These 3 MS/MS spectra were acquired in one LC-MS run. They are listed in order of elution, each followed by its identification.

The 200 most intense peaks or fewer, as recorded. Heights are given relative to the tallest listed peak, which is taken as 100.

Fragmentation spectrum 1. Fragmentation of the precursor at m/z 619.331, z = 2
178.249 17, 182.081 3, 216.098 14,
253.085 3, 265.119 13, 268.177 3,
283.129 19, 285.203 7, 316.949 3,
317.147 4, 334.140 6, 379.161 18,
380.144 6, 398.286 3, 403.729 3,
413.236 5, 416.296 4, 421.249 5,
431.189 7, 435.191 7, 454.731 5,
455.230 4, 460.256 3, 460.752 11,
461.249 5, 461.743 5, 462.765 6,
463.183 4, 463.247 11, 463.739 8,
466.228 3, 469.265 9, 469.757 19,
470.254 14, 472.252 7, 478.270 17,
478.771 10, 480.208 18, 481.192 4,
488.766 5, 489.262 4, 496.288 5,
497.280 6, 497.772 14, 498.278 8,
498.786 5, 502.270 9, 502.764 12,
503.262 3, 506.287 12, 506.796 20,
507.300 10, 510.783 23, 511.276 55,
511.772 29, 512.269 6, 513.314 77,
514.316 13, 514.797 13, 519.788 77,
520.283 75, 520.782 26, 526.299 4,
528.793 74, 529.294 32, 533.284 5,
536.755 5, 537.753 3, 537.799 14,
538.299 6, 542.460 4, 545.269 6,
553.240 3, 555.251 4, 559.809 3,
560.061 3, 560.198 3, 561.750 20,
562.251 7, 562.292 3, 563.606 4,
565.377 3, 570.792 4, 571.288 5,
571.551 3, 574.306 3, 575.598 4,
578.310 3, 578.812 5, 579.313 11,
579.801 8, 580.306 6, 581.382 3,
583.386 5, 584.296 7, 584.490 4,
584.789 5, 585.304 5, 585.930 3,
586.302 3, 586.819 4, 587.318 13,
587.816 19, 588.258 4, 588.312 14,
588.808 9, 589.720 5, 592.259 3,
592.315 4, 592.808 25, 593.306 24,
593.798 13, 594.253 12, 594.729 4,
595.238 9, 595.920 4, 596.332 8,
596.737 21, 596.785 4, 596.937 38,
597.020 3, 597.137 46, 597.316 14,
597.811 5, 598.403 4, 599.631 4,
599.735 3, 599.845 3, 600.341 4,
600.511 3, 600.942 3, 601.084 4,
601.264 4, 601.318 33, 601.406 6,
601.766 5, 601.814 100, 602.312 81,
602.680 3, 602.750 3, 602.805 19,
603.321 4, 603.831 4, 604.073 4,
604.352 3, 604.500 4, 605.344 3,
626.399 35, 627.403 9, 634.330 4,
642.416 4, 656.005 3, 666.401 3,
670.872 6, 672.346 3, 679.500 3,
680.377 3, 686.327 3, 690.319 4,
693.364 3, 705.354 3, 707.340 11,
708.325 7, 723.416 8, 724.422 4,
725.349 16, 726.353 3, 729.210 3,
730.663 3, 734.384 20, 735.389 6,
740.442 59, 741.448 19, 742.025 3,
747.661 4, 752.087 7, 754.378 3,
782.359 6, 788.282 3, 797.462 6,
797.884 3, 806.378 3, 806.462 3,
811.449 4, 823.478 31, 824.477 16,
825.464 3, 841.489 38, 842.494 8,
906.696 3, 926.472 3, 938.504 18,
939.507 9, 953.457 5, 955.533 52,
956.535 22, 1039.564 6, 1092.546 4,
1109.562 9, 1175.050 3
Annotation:
182.081  y1
283.129  y2
725.349  y6
953.457  y8
1109.562  y9
285.203  b2
398.286  b3
513.314  b4
626.399  b5
740.442  b6
841.489  b7
421.249  b7++
955.533  b8
478.270  b8++
528.793  b9++
265.119  y2-H2O
379.161  y3-H2O
380.144  y3-NH3
480.208  y4-H2O
481.192  y4-NH3
594.253  y5-H2O
595.238  y5-NH3
707.340  y6-H2O
708.325  y6-NH3
268.177  b2-NH3
496.288  b4-NH3
723.416  b6-NH3
823.478  b7-H2O
938.504  b8-NH3
469.265  b8-H2O++
469.757  b8-NH3++
519.788  b9-H2O++
520.283  b9-NH3++
598.403  a5
216.098  int. NT
317.147  int. TNT
431.189  int. NTNT
470.254  b8-NH3++ isotope
478.771  b8++ isotope
514.316  b4 isotope
520.782  b9-NH3++ isotope
529.294  b9++ isotope
627.403  b5 isotope
724.422  b6-NH3 isotope
726.353  y6 isotope
741.448  b6 isotope
824.477  b7-H2O isotope
842.494  b7 isotope
939.507  b8-NH3 isotope
956.535  b8 isotope
Rank 1: KRLDINTNTY
Match confidence: very high, 99%
Monoisotopic mass: 1236.6463 Da; Matched intensity: 44%; Bond coverage: 9 of 9; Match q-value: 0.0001

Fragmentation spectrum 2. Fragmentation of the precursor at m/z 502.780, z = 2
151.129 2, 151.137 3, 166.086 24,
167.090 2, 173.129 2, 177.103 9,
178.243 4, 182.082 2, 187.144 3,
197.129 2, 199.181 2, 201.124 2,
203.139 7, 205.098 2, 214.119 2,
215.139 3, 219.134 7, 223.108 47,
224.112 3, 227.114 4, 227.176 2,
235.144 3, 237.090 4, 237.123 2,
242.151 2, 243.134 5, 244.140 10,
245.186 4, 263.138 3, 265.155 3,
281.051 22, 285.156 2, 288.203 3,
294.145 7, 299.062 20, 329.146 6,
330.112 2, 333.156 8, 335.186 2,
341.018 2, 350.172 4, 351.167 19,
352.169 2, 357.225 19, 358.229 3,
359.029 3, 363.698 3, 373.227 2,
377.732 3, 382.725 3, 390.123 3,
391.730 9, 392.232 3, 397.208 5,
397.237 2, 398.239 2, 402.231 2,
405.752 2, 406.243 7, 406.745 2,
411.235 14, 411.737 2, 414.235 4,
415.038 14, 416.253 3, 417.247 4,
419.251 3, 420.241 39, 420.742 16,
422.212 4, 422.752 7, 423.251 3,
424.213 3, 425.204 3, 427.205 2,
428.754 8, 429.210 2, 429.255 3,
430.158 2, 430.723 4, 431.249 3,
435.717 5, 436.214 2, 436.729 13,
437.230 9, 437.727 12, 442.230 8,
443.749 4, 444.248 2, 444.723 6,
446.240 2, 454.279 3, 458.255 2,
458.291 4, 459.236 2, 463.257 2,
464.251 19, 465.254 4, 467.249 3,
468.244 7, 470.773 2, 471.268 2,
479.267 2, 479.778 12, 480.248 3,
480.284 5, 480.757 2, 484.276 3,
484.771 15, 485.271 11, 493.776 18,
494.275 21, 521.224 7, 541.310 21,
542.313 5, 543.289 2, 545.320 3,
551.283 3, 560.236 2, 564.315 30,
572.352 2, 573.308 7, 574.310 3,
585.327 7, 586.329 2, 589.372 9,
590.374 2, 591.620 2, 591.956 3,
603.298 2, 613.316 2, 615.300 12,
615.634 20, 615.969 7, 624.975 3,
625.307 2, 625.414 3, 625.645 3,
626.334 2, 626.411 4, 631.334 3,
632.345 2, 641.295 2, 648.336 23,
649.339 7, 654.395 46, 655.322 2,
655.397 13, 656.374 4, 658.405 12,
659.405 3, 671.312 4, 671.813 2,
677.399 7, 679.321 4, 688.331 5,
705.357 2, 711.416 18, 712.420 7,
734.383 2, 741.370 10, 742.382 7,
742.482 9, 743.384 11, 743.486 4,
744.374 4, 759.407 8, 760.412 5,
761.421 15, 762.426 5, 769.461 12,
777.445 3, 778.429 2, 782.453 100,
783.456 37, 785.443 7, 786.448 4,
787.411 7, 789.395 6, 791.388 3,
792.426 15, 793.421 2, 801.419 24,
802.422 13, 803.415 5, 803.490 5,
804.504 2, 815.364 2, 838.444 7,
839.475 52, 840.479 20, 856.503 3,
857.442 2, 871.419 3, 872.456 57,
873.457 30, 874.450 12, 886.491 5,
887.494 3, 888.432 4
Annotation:
166.086  y1
223.108  y2
294.145  y3
351.167  y4
464.251  y5
551.283  y6
648.336  y7
761.421  y8
244.140  b2
357.225  b3
454.279  b4
541.310  b5
654.395  b6
711.416  b7
782.453  b8
391.730  b8++
839.475  b9
420.241  b9++
205.098  y2-H2O
333.156  y4-H2O
227.114  b2-NH3
382.725  b8-H2O++
411.235  b9-H2O++
493.776  prec-H2O++
173.129  int. SL-CO
201.124  int. SL
242.151  int. LGA
167.090  y1 isotope
224.112  y2 isotope
352.169  y4 isotope
358.229  b3 isotope
392.232  b8++ isotope
411.737  b9-H2O++ isotope
420.742  b9++ isotope
465.254  y5 isotope
494.275  prec-H2O++ isotope
542.313  b5 isotope
649.339  y7 isotope
655.397  b6 isotope
712.420  b7 isotope
762.426  y8 isotope
783.456  b8 isotope
840.479  b9 isotope
Rank 1: SRLPSLGAGF
Match confidence: very high, 99%
Monoisotopic mass: 1003.5451 Da; Matched intensity: 44%; Bond coverage: 8 of 9; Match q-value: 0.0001
Apparently also in the isolation window: GRSEILMSL (2+), giving y2 219.134, y3 350.172, y4 463.257, b5 543.289, b6 656.374, b7 787.411, b8 874.450

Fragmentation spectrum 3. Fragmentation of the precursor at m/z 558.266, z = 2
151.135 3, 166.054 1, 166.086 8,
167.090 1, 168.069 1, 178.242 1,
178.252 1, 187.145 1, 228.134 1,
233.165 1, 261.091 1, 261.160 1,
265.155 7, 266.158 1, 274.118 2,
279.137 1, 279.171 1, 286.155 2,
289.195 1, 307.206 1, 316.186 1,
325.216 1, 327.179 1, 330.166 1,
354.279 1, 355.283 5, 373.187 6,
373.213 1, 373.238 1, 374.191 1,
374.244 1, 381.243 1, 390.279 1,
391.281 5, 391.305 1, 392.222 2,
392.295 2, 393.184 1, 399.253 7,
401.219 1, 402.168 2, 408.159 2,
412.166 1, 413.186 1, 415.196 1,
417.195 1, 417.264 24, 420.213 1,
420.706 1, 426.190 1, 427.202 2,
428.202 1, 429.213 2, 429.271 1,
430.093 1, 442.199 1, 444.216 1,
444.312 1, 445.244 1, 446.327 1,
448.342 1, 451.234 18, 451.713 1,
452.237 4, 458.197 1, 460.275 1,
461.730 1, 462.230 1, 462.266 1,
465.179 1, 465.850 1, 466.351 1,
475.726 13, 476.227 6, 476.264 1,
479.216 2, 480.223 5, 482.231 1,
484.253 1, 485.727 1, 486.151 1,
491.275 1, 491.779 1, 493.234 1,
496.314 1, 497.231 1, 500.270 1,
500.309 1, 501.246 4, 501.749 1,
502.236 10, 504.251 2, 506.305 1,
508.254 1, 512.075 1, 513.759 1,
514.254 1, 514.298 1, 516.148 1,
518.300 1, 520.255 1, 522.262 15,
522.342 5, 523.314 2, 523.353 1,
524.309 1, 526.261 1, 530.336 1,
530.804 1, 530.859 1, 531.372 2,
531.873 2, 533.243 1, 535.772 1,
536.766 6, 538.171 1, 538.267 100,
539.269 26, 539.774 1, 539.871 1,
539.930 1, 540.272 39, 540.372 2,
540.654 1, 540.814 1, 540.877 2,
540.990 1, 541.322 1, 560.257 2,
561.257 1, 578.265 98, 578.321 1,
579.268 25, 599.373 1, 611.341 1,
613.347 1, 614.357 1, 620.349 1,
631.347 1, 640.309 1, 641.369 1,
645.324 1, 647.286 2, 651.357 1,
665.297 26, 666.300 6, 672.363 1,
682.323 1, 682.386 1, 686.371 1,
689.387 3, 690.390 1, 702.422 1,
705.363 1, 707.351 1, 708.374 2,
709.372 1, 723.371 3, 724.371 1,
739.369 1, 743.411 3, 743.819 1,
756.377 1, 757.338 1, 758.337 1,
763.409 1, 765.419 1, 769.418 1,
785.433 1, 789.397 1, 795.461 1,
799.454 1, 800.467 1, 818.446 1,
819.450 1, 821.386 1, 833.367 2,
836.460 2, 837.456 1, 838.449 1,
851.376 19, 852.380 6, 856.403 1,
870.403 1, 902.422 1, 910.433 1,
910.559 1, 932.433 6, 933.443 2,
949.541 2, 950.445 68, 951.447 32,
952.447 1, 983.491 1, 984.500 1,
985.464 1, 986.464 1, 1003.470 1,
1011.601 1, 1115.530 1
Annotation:
166.086  y1
265.155  y2
451.234  y3
538.267  y4
651.357  y5
708.374  y6
261.091  b2
408.159  b3
465.179  b4
578.265  b5
665.297  b6
851.376  b7
950.445  b8
520.255  y4-H2O
560.257  b5-H2O
647.286  b6-H2O
833.367  b7-H2O
932.433  b8-H2O
1115.530  prec
274.118  int. SW
286.155  int. WV
373.187  int. SWV
167.090  y1 isotope
266.158  y2 isotope
374.191  int. SWV isotope
452.237  y3 isotope
539.269  y4 isotope
561.257  b5-H2O isotope
579.268  b5 isotope
666.300  b6 isotope
709.372  y6 isotope
852.380  b7 isotope
933.443  b8-H2O isotope
951.447  b8 isotope
952.447  b8 2nd isotope
Rank 1: MEFGLSWVF
Match confidence: very high, 99%
Monoisotopic mass: 1114.5158 Da; Matched intensity: 63%; Bond coverage: 7 of 8; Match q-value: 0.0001

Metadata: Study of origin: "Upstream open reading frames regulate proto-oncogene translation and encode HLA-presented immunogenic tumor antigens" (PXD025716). The sample derives from Homo sapiens. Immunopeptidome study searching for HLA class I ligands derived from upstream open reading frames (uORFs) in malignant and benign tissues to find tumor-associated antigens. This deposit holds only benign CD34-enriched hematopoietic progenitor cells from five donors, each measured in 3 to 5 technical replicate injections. Conditions of this sample: material: CD34-enriched hematopoietic progenitor cells from mobilized blood; clinical group: benign (no hematological malignancy); extract: HLA class I peptides (W6/32 immunoaffinity); method: nano-LC-MS/MS, Orbitrap Fusion Lumos, CID, positive. No protease step here; the peptides were measured undigested. Fragmented using CID.